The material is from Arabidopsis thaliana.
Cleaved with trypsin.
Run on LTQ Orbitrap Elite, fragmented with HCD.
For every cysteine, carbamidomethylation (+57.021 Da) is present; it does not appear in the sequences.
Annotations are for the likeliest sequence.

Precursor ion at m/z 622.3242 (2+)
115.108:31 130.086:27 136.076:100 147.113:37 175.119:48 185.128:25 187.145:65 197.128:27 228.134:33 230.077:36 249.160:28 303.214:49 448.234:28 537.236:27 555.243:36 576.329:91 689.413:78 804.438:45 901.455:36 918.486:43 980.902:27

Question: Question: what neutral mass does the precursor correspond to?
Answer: In daltons, 1242.634, from (m/z − 1.00728) × 2.

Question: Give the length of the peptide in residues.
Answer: Residues: 10.

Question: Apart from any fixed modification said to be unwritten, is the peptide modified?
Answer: Yes. The peptide carries the following: cyclisation to pyroglutamate on the N-terminus.

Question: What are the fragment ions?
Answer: 147.113 -> y1+ | 303.214 -> y2+ | 576.329 -> y4+ | 689.413 -> y5+ | 804.438 -> y6+ | 918.486 -> y7+ | 555.243 -> b5+ | 130.086 -> y1-NH3+ | 901.455 -> y7-NH3+ | 537.236 -> b5-H2O+ | 228.134 -> int LN | 230.077 -> int ND

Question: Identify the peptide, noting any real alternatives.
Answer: [-17.0265]-QTLNDICLRK
Est. probability: 99%

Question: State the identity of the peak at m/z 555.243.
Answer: That peak, m/z 555.243, is b5+: the first 5 residues (QTLND), charge 1+.